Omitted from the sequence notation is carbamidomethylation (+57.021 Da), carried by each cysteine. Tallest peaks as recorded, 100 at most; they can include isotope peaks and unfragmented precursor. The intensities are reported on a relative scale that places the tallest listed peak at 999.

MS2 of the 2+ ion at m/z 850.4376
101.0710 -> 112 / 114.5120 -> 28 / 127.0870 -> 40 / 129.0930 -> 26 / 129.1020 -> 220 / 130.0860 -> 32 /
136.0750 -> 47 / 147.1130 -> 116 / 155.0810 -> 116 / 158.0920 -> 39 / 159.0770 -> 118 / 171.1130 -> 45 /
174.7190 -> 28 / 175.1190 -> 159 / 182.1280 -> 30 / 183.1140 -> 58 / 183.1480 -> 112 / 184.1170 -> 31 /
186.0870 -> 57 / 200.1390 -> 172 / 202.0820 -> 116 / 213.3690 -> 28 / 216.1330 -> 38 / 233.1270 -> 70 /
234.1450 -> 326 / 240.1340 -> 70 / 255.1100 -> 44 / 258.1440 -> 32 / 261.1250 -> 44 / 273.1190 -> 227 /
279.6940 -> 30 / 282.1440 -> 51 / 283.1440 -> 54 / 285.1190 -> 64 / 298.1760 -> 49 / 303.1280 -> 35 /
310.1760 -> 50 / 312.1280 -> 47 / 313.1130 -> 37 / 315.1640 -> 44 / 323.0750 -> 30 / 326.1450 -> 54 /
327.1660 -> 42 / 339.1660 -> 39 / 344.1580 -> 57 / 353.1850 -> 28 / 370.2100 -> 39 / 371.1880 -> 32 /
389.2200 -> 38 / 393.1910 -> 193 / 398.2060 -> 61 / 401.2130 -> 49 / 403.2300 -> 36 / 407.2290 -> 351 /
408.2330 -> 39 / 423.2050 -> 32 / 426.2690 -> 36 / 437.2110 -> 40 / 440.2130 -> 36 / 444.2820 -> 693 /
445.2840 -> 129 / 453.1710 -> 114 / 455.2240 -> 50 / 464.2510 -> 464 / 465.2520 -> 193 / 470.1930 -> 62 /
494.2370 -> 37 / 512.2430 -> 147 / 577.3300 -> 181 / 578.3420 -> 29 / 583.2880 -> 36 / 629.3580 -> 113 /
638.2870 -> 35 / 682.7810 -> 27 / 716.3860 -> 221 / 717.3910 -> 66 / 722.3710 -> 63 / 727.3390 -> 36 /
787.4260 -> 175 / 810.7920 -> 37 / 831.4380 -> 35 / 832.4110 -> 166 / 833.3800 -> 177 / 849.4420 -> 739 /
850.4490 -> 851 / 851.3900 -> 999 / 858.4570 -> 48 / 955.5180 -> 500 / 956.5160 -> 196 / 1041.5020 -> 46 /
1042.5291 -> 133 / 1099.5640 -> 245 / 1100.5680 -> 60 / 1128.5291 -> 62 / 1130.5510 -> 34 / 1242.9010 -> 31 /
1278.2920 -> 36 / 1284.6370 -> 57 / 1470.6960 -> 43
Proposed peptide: SGIGTGQGSPAASGQPISK
Match probability: 0.99
Modified residues: none
Intensity explained: 38%
Backbone bonds with an ion: 14 of 18
Precursor neutral mass: 1698.861 Da
Order taken from the database: S1-I3, G6-Q7, P16-I17
What each peak is:
y4	444.2820
y10	955.5180
y2	234.1450
y12	1099.5640
internal-QGS	273.1190
y7	716.3860
y1-18	129.1020
y10 M+1	956.5160
y8	787.4260
internal-PAASGQ	512.2430
y11	1042.5291
y4 M+1	445.2840
y1	147.1130
y6	629.3580
imm(Q)	101.0710
b3-18	240.1340
y7 M+1	717.3910
b14	1128.5291
b5-18	398.2060
y12 M+1	1100.5680
y14	1284.6370
b6-18	455.2240
internal-PIS	298.1760
y9	858.4570
b4	315.1640
internal-SPAA	327.1660
y2-18	216.1330
y4-18	426.2690
b7-18	583.2880
b9-18	727.3390
y1-17	130.0860
b3	258.1440

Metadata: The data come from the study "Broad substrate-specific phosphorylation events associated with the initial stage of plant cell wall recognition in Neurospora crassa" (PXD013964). The sample originates from Neurospora crassa. Experimental condition: strain: FGSC 2489; genotype: wild type; medium: Vogel's salts, pre-grown on 2% sucrose; treatment: glucomannodextrins; dose: 2 mM; time: 2 minute. The protein sample was treated with trypsin for digestion. The spectra were recorded on Q Exactive.